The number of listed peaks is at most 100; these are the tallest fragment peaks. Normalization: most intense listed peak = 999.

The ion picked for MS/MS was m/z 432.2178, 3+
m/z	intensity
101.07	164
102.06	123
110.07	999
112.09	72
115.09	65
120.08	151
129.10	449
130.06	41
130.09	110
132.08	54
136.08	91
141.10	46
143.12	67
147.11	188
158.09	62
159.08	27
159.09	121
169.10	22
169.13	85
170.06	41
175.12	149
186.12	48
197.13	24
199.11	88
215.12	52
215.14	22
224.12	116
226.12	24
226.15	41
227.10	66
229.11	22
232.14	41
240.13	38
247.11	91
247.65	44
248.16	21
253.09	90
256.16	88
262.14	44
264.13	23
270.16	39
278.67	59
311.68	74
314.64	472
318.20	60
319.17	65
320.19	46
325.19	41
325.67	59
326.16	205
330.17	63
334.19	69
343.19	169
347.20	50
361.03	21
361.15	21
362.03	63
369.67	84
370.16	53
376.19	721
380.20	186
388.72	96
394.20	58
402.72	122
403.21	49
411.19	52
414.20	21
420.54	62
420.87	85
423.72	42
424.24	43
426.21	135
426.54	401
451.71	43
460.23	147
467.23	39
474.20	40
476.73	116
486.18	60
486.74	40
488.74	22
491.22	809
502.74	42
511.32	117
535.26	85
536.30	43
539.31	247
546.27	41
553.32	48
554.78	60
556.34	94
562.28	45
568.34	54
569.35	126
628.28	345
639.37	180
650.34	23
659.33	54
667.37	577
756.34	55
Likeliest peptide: WRPVQHDGSGR, probability 0.99
Modifications: none
Molecular formula: C55H83N21O16
Calculated mass: 1293.6327 Da
Share of listed intensity explained: 64%
Cleavages seen: 9 of 10
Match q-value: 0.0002
Observed mass: 1293.632 Da
Order not fixed by the main ion series: P3-V4
Annotation: 101.07 immonium Q; 110.07 immonium H; 112.09 immonium R-NH3; 158.09 y1-NH3; 159.09 immonium W; 169.13 internal PV-CO; 175.12 y1; 197.13 internal PV; 215.12 y2-NH3; 232.14 y2; 253.09 internal HD; 270.16 b4++; 314.64 y6++; 319.17 y3; 325.19 internal PVQ; 325.67 b5-NH3++; 326.16 b2-NH3; 334.19 b5++; 343.19 b2; 369.67 y7-H2O++; 370.16 y7-NH3++; 376.19 y4; 394.20 b6-NH3++; 402.72 b6++; 426.21 prec-H2O+++; 426.54 prec-NH3+++; 451.71 b7-NH3++; 460.23 b7++; 474.20 y5-NH3; 476.73 y9++; 488.74 b8++; 491.22 y5; 511.32 a4; 539.31 b4; 546.27 y10-NH3++; 554.78 y10++; 628.28 y6; 639.37 a5; 650.34 b5-NH3; 667.37 b5; 756.34 y7

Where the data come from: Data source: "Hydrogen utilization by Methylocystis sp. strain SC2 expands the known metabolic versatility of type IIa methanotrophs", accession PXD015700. The origin of the sample is Methylocystis hydrogenophila. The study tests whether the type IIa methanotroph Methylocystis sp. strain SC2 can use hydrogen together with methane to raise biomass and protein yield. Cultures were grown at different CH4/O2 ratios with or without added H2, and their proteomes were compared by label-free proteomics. Cell pellets lysed by sonication in 2% sodium deoxycholate with TCEP at 95 °C, alkylated with iodoacetamide, digested with LysC and trypsin, SDC removed with TFA, C18 desalted; label-free LC-MS/MS on Q Exactive. Experimental condition: strain: SC2; material: cells. Enzyme used for proteolysis: trypsin. Measured on Q Exactive.